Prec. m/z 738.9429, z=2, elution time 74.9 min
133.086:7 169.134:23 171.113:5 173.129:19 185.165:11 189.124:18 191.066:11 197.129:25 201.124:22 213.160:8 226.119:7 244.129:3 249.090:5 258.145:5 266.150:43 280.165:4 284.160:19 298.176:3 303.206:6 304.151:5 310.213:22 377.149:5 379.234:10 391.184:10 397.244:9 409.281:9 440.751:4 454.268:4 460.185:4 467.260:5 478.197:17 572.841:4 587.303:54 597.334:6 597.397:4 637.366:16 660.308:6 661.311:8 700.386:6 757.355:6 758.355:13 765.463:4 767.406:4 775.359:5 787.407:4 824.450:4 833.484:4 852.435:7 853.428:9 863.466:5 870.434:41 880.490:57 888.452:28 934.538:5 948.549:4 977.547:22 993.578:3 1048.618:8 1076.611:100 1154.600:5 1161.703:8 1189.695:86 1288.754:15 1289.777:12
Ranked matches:
- DKPQLQGIPVLVLG (almost certain)
Modified residues: none
Elemental formula: C68H117N17O19
Share of listed intensity explained: 44%
Neutral mass: 1475.871 Da
Order not shown by the fragments: D1-K2, P3-G7, L13-G14
Peaks accounted for: 189.12 is y2, 597.40 is y6, 244.13 is b2, 767.41 is b7, 880.49 is b8, 440.75 is b8++, 977.55 is b9, 1076.61 is b10, 1189.70 is b11, 1288.75 is b12, 171.11 is y2-H2O, 226.12 is b2-H2O, 863.47 is b8-NH3, 1048.62 is a10, 1161.70 is a11, 310.21 is int(IPV), 409.28 is int(PVLV), 467.26 is int(PQLQ), 637.37 is int(PQLQGI)

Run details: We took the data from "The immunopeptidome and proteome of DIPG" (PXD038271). Sample organism: Homo sapiens. Recorded for this sample: strain: SU-DIPG35; material: cultured cells; health: diffuse intrinsic pontine glioma; medium: tumor stem medium; extract: HLA-A2 peptide pull-down (BB7.2); method: Q Exactive Plus, nanoLC-MS/MS DDA. Was there a digestion step? No, the peptides were measured without protease treatment.